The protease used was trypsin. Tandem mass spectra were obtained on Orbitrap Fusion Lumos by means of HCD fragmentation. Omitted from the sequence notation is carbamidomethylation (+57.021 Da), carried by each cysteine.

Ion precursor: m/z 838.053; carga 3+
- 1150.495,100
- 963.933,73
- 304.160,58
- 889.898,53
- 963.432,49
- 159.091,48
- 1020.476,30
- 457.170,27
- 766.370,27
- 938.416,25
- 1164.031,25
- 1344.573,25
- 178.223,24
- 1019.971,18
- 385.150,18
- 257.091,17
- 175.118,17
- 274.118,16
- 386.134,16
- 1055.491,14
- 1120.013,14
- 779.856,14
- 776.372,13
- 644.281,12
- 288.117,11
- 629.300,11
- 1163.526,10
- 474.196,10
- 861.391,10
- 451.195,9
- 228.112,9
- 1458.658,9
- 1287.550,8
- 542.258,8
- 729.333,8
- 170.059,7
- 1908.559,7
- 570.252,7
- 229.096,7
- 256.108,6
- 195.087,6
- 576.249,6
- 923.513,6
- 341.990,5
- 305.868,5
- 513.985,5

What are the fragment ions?
1150.495 -> y10, 963.933 -> y17^2+ 13C, 304.160 -> y2, 889.898 -> y16^2+, 963.432 -> y17^2+, 159.091 -> immonium W, 1020.476 -> y18^2+ 13C, 766.370 -> y6, 938.416 -> y8, 1164.031 -> y21^2+ 13C, 1344.573 -> y12, 1019.971 -> y18^2+, 385.150 -> b3-H2O, 175.118 -> y1, 274.118 -> b2, 1120.013 -> y20^2+, 779.856 -> y14^2+, 644.281 -> y11^2+, 288.117 -> int SEA, 1163.526 -> y21^2+, 474.196 -> b4, 861.391 -> y15^2+, 1287.550 -> y11, 729.333 -> y13^2+, 256.108 -> b2-H2O, 195.087 -> int GH

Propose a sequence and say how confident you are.
WSEALFGYTIGHPDGDLSFDER
ID confidence: very strong
Other contenders: none found

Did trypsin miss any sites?
No, none.